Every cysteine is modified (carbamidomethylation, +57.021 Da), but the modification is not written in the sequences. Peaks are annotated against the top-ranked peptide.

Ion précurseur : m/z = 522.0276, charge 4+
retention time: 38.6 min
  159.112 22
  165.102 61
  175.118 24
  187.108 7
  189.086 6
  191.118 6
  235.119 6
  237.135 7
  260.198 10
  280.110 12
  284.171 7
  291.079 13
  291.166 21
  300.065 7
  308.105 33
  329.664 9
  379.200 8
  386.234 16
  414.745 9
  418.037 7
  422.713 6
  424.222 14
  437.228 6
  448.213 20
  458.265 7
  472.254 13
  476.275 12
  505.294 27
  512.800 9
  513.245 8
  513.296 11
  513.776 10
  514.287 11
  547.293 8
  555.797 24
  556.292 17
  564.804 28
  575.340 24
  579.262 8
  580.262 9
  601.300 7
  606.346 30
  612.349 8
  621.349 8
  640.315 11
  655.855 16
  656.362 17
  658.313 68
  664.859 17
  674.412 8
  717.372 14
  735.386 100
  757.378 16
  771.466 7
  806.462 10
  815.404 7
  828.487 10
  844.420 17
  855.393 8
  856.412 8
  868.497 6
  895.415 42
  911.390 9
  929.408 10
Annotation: 284.171 [y2 +HK]; 472.254 [y4 +TS]; 601.300 [y5 +E]; 658.313 [y6 +G]; 329.664 [y6^2]; 757.378 [y7 +V]; 379.200 [y7^2]; 844.420 [y8 +S]; 422.713 [y8^2]; 514.287 [b10^2]; 564.804 [b11^2 +T]; 621.349 [b12^2 +L]; 664.859 [b13^2 +S]; 640.315 [y6-H2O]; 555.797 [b11-H2O^2]; 556.292 [b11-NH3^2]; 612.349 [b12-H2O^2]; 655.855 [b13-H2O^2]; 656.362 [b13-NH3^2]
Rank 1: KGTKPPSPYATLSVGETSHK, strong, 90%
Modified residues: none
Formula: C92H149N25O30
Mass error: -4.3 ppm
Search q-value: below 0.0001
From protein: Extended synaptotagmin-1 (Esyt1, A0A8C2MCB3)
Probably co-isolated: ESGPVVETVK/2 at m/z 522.78, with 476.275 [y4]; 575.340 [y5]; 674.412 [y6]; 771.466 [y7]; 828.487 [y8]

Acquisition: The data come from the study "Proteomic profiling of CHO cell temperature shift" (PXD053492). This sample is of Cricetulus griseus origin. Recorded for this sample: strain: CHO-K1 (monoclonal antibody producing); material: cells; medium: SFM-II; treatment: temperature shift to 31 °C. Proteins were proteolysed with trypsin. Instrument: Orbitrap Eclipse, HCD.